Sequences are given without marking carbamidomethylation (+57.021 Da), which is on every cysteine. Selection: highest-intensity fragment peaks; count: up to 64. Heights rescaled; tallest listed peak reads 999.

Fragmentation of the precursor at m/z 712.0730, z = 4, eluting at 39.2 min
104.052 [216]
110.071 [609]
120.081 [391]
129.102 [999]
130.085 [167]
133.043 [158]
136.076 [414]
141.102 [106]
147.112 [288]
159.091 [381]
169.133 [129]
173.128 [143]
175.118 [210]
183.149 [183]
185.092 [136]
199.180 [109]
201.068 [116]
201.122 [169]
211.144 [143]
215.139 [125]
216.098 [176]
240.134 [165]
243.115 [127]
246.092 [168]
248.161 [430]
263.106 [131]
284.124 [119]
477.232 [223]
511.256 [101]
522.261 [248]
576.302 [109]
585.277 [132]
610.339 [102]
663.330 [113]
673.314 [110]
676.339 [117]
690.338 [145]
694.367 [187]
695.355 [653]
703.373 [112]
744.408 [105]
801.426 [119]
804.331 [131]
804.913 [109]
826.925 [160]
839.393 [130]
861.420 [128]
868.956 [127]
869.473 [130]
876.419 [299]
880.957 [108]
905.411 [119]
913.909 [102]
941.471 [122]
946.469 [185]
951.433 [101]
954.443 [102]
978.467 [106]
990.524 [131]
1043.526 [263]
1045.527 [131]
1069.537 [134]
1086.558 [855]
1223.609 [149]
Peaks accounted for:
129.102 → y(1)-H2O
1086.558 → y(9)
110.071 → immonium H
248.161 → y(2)
159.091 → immonium W
876.419 → y(7)
147.112 → y(1)
477.232 → y(4)
104.052 → immonium M
246.092 → b(2)
130.085 → y(1)-NH3
1223.609 → y(10)
690.338 → y(6)
1069.537 → y(9)-NH3
804.331 → b(6)
861.420 → y(14)-H2O++
243.115 → b(4)-H2O++
905.411 → y(22)+++
673.314 → y(6)-NH3
576.302 → y(5)
913.909 → y(15)++
Ranking:
- MNEKWDTNSSENWHPIWNVNDTK (prob. 99%)
Precursor mass error: +2.4 ppm | Matched intensity: 46% | Backbone bonds with an ion: 12 of 22

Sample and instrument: The sample: run type: standard. Fragmentation by HCD. Origin: chemical peptide synthesis.